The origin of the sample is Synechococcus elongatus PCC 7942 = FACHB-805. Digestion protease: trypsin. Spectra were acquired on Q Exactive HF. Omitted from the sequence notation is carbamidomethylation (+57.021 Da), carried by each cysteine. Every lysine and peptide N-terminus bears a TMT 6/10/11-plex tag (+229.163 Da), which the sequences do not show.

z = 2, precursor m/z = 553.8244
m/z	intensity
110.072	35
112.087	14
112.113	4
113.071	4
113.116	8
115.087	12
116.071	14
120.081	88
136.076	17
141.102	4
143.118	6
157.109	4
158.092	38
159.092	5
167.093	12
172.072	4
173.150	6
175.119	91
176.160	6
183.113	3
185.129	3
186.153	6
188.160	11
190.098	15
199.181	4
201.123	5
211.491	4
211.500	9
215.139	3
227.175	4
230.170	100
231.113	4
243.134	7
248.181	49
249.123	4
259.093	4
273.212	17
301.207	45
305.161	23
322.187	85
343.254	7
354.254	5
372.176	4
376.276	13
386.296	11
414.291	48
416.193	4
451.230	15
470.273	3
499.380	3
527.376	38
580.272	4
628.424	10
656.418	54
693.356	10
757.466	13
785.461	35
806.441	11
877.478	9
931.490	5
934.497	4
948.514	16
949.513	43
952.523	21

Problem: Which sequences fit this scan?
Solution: {"AILEEFR": "confident, 99%"}

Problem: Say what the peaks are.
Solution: 175.12 y1 | 322.19 y2 | 451.23 y3 | 580.27 y4 | 693.36 y5 | 806.44 y6 | 301.21 b1 | 414.29 b2 | 527.38 b3 | 656.42 b4 | 785.46 b5 | 157.11 y1-18 | 158.09 y1-17 | 305.16 y2-17 | 273.21 a1 | 386.30 a2 | 499.38 a3 | 628.42 a4 | 757.47 a5 | 199.18 internal-IL-28 | 215.14 internal-LE-28 | 227.18 internal-IL | 243.13 internal-LE | 259.09 internal-EE | 372.18 internal-LEE | 112.09 immonium R-17 | 120.08 immonium F | 230.17 cleaved tag